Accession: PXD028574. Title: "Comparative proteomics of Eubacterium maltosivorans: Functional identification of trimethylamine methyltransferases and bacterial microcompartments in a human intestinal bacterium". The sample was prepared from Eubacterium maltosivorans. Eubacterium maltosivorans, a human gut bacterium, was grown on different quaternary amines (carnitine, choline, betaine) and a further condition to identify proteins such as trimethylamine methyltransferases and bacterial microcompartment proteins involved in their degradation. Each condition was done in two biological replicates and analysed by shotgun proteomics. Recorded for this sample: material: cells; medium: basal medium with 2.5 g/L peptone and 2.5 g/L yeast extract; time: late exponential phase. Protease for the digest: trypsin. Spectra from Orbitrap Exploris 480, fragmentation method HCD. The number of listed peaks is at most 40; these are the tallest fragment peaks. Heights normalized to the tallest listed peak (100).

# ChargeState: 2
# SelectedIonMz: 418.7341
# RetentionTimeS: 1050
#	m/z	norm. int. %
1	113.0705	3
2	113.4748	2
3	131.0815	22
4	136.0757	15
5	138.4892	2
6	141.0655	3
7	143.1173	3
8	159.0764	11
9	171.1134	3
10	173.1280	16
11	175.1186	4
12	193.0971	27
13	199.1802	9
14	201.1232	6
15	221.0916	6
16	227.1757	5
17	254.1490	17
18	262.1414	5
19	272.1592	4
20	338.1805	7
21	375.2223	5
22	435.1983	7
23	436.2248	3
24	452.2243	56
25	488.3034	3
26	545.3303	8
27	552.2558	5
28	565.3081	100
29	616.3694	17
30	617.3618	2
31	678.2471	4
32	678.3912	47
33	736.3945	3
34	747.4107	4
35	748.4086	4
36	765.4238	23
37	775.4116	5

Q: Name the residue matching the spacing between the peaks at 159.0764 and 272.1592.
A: The two peaks differ by 113.0828; this matches leucine or isoleucine (L/I), residue mass 113.0841.

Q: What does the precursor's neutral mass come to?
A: 835.454 Da, from (m/z − 1.00728) × 2.

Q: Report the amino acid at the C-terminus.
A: Residue: arginine (R).

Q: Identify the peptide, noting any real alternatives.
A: ASLLNYR
Est. probability: 0.99

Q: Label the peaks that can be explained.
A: 131.0815 (a2) | 136.0757 (Imm-Y) | 141.0655 (b2-H2O) | 159.0764 (b2) | 173.1280 (int. SL-CO) | 175.1186 (y1) | 199.1802 (int. LL-CO) | 201.1232 (int. SL) | 227.1757 (int. LL) | 254.1490 (b3-H2O) | 272.1592 (b3) | 338.1805 (y2) | 435.1983 (y3-NH3) | 452.2243 (y3) | 565.3081 (y4) | 678.3912 (y5) | 747.4107 (y6-H2O) | 765.4238 (y6)

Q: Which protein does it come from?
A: Glutamine--tRNA ligase (CPZ25_004265, A0A4P9C544), residues 47 to 53.

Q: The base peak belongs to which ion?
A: m/z 565.3081 corresponds to y4, i.e. the last 4 residues (LNYR), charge 1+.

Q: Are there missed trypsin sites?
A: There are none.